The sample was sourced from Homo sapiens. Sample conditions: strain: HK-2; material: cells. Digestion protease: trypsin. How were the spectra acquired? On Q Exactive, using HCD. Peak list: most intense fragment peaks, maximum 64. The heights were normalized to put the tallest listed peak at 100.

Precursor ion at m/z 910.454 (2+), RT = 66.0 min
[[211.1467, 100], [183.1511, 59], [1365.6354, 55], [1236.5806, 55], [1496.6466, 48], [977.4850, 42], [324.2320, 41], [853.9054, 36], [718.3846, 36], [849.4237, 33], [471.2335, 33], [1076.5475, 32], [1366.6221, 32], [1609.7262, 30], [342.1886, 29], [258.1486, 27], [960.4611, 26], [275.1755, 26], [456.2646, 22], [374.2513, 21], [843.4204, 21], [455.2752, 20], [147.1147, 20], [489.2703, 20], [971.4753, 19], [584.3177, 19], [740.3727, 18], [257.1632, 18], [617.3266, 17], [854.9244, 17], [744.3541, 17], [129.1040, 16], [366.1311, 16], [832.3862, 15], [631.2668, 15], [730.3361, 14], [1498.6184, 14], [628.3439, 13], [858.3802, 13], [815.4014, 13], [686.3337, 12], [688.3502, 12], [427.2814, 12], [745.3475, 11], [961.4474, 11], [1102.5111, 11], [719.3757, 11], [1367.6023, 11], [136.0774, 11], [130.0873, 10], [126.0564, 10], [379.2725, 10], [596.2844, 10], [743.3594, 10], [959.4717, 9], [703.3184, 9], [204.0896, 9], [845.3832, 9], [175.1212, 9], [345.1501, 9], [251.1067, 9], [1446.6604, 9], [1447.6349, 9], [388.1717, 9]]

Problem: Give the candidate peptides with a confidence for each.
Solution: LPLMEC[+57.0215]VQMTQDVQK
Confidence in the match: 0.99

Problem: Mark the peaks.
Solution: 147.1147 (y1), 275.1755 (y2), 374.2513 (y3), 489.2703 (y4), 617.3266 (y5), 718.3846 (y6), 849.4237 (y7), 977.4850 (y8), 1076.5475 (y9), 1236.5806 (y10), 1365.6354 (y11), 1496.6466 (y12), 1609.7262 (y13), 853.9054 (y14++), 211.1467 (b2), 324.2320 (b3), 455.2752 (b4), 584.3177 (b5), 744.3541 (b6), 843.4204 (b7), 971.4753 (b8), 1102.5111 (b9), 1446.6604 (b12), 129.1040 (y1-H2O), 130.0873 (y1-NH3), 257.1632 (y2-H2O), 258.1486 (y2-NH3), 832.3862 (y7-NH3), 959.4717 (y8-H2O), 960.4611 (y8-NH3), 845.3832 (y14-NH3++), 183.1511 (a2), 427.2814 (a4), 342.1886 (PLM internal), 388.1717 (C[+57.0215]VQ internal), 471.2335 (PLME internal), 631.2668 (PLMEC[+57.0215] internal), 730.3361 (PLMEC[+57.0215]V internal)

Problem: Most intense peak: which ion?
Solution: Identity of m/z 211.1467: b2 - the first 2 residues (LP), charge 1+.

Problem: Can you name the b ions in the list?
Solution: b2, b3, b4, b5, b6, b7, b8, b9 and b12.

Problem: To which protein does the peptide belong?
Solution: ATP-dependent 6-phosphofructokinase, platelet type (PFKP, Q01813), residues 355 to 369.

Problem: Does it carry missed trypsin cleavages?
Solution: No, none.